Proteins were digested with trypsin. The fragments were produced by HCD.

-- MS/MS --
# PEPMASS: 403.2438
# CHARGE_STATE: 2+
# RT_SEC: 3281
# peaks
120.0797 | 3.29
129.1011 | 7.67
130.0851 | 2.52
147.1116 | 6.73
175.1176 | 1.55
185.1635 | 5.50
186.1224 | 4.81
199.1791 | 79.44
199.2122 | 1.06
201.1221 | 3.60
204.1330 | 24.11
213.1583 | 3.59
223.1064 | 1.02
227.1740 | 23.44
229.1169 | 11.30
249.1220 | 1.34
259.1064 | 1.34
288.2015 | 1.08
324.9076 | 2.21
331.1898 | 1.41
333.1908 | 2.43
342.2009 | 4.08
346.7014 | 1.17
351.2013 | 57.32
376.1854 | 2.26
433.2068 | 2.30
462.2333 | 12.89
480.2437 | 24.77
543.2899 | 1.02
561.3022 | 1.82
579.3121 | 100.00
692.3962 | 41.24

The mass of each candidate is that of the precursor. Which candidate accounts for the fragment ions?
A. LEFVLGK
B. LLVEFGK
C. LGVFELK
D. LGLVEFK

LLVEFGK (B).

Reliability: 0.99
Interpreted peaks: 147.1116 y1 +K; 204.1330 y2 +G; 351.2013 y3 +F; 480.2437 y4 +E; 579.3121 y5 +V; 692.3962 y6 +L; 346.7014 y6++; 227.1740 b2 +LL; 129.1011 y1-H2O; 130.0851 y1-NH3; 186.1224 y2-H2O; 333.1908 y3-H2O; 462.2333 y4-H2O; 561.3022 y5-H2O; 199.1791 a2; 185.1635 int(LV-CO); 201.1221 int(VE-CO); 213.1583 int(LV); 229.1169 int(VE); 342.2009 int(LVE); 376.1854 int(VEF); 433.2068 int(VEFG); 120.0797 F immonium